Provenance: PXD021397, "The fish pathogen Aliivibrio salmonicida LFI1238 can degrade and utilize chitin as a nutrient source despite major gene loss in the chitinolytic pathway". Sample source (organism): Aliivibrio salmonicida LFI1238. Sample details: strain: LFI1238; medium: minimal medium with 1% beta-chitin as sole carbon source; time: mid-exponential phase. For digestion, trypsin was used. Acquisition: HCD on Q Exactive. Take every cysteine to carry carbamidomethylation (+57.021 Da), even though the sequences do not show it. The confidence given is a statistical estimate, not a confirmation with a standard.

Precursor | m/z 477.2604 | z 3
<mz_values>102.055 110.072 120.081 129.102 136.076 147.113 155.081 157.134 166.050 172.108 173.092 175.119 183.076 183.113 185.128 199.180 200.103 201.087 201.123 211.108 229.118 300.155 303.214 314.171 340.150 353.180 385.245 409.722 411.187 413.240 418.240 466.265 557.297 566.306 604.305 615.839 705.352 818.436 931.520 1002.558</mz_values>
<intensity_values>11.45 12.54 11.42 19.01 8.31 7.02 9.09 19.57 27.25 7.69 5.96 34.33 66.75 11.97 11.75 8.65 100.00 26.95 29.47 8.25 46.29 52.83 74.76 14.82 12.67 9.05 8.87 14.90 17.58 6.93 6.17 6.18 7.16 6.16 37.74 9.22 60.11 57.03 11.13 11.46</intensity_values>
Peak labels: y1 at 175.119; y2 at 303.214; y3 at 418.240; y5 at 604.305; y6 at 705.352; y6^2+ at 353.180; y7 at 818.436; y7^2+ at 409.722; y8 at 931.520; y8^2+ at 466.265; y9 at 1002.558; y10^2+ at 566.306; y11^2+ at 615.839; b2 at 200.103; y10-18^2+ at 557.297; b2-17 at 183.076; b4-17 at 411.187; a2 at 172.108; internal AI-28 at 157.134; internal EA-28 at 173.092; internal AI at 185.128; internal EA at 201.087; internal VE-28 at 201.123; internal VE-18 at 211.108; internal VE at 229.118; internal VEA at 300.155; internal EAI at 314.171; internal ILTG at 385.245; internal VEAI at 413.240; imm E at 102.055
Best match: AQVEAILTGEDKR (near certain)
Monoisotopic mass: 1428.7573 Da
Error: +1.5 ppm
Measured neutral mass: 1428.759 Da
Order not fixed by the main ion series: A1-Q2, G9-E10